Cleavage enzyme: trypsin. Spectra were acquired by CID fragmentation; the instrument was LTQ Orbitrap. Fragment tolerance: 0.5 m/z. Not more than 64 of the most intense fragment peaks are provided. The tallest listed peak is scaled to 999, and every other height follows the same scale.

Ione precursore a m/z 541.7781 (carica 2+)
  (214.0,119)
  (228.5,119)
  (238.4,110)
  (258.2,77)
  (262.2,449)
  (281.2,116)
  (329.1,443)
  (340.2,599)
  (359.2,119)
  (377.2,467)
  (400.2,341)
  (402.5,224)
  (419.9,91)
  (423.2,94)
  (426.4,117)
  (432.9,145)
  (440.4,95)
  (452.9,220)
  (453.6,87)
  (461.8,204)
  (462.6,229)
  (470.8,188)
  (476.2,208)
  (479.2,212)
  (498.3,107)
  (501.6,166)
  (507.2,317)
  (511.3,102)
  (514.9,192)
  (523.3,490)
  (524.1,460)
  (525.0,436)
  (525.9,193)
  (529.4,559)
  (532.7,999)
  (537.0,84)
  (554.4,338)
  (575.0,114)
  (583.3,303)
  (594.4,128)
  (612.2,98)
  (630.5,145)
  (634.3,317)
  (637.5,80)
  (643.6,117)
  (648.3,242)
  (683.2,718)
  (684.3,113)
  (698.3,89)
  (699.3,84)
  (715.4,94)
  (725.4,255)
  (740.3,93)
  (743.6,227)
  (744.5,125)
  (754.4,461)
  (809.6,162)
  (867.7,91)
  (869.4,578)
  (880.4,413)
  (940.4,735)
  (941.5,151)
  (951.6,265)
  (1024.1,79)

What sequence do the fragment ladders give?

The precursor's neutral mass is 1081.542 Da, given m/z 541.7781 and charge 2+.

y series, read from the C-terminus, starting from water plus a proton (19.018):
y? 340.2: +321.2 = a stretch that the mass alone does not identify
y? 554.4: +214.2 = possibly D + V, or L/I + T (order not shown)
y? 683.2: +128.8 = E
y? 754.4: +71.2 = A
y? 869.4: +115.0 = D
y? 940.4: +71.0 = A
Difference between MH+ and the last y ion: 142.1 = possibly A + A

b ions: N-terminus first, starting mass one proton (1.007):
b? 214.0: +213.0 = possibly G + R, or N + V (order not shown)
b? 329.1: +115.1 = D
b? 400.2: +71.1 = A
b? 529.4: +129.2 = E
b? 880.4: +351.0 = a stretch that the mass alone does not identify
b? 951.6: +71.2 = A
What remains between the final b ion and the whole peptide (MH+, less water)? 112.9 = L/I

Given the precursor mass, the b ion at 880.4 and the y ion at 340.2 break bonds that are 137.0 apart: H

What the steps support is [gap 142.1]ADAE[gap 214.2]HAL; they leave the rest open. Any L could be I.

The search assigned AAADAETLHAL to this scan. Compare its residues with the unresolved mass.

- AA: calculated 142.074, observed 142.1
- TL: calculated 214.132, observed 214.2
Peptide mass: 1081.540 Da (calculated).

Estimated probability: 0.99
Matched peaks: y3 (340.2), y5 (554.4), y6 (683.2), y7 (754.4), y8 (869.4), y9 (940.4), y9++ (470.8), b3 (214.0), b4 (329.1), b5 (400.2), b6 (529.4), b9 (880.4), b10 (951.6), b6-H2O (511.3), b7-H2O (612.2), b8-H2O (725.4), precursor-H2O++ (532.7), y6 isotope (684.3), y9 isotope (941.5)